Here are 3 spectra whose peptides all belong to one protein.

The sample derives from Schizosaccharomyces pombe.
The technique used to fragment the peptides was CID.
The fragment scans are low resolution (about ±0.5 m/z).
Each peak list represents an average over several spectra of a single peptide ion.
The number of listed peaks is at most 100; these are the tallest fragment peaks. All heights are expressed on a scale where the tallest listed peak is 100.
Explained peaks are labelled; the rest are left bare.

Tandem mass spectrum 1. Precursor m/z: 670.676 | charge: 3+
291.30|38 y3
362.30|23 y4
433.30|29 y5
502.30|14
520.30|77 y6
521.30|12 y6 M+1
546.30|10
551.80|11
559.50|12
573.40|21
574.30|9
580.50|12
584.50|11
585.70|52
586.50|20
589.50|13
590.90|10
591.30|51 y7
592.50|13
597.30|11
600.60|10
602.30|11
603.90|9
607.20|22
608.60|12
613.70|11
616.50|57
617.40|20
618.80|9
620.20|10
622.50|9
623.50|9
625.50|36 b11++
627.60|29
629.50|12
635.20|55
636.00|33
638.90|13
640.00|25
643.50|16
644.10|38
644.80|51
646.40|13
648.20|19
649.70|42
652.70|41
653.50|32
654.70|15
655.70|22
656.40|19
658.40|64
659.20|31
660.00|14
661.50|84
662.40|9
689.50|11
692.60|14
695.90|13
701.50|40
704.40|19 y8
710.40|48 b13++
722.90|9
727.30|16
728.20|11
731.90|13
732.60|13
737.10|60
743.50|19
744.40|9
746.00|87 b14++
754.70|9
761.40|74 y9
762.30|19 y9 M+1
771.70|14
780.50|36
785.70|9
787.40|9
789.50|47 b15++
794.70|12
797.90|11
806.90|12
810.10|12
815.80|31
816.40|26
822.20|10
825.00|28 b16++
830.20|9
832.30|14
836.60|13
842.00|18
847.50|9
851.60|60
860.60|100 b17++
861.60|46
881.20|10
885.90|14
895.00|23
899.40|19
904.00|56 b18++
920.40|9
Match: DRDTITLFESAGIASAASGK - very high, 99%

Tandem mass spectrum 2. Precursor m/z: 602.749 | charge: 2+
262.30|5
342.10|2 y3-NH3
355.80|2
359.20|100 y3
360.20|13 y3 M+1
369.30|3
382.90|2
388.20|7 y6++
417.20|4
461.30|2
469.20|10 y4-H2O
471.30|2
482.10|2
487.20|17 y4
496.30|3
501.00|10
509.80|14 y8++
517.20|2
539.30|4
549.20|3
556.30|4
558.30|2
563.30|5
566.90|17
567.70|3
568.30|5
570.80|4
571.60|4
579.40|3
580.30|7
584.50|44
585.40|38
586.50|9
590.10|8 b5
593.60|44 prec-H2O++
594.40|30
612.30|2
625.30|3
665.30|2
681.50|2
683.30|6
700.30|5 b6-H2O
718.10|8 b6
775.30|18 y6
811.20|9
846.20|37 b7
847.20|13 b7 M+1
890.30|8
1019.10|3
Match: ADENC[Carbamidomethyl]QQPDK - very high, 99%

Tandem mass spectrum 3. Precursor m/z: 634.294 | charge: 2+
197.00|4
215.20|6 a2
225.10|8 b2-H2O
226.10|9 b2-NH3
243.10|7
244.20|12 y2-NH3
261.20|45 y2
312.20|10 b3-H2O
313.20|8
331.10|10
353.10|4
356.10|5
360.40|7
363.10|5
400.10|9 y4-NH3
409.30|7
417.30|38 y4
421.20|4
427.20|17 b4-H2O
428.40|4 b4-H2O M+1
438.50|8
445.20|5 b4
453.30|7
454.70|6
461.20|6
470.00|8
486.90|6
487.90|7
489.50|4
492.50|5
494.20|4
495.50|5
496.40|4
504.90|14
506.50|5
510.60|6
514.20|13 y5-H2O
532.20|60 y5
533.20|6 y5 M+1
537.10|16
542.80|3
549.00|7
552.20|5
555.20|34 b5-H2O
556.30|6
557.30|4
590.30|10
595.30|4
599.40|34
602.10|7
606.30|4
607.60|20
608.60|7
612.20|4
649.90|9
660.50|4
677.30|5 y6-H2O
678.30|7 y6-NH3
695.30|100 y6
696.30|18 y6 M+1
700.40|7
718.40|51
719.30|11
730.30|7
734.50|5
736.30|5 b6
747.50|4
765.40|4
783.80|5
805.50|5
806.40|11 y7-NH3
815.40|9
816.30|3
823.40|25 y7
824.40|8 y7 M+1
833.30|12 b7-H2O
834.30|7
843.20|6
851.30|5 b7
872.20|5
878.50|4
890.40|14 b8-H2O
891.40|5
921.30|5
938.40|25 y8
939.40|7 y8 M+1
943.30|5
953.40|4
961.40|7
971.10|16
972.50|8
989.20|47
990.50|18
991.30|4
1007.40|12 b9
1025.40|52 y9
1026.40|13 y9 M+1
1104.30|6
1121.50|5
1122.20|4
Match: ELSDQYDGVNK - very high, 99%

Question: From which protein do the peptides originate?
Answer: Putative oxidoreductase C1F5.03c (SPAC1F5.03c, Q10058).

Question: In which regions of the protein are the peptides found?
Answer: DRDTITLFESAGIASAASGK (32-51), ELSDQYDGVNK (78-88), ADENCQQPDK (101-110).

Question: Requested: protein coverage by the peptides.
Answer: They cover 11% of the protein, 41 of its 382 residues.